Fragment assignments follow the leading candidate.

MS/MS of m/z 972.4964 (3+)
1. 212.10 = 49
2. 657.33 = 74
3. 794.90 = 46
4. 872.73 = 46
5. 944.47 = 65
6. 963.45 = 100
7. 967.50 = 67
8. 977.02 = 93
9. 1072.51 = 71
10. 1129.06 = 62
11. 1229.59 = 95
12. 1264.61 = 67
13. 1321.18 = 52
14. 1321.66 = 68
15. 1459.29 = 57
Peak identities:
y17++: 977.02
b9: 963.45
b19++: 1072.51
b20++: 1129.06
b23++: 1264.61
b24++: 1321.18
Sequence: LAYGTGREDIRPEEIADQELAEAIQK 60%
Precursor neutral mass: 2914.467 Da

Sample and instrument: The sample originates from Mus musculus. Proteins were proteolysed with trypsin. For these measurements the instrument was Orbitrap Exploris 480 and fragmentation was done by HCD.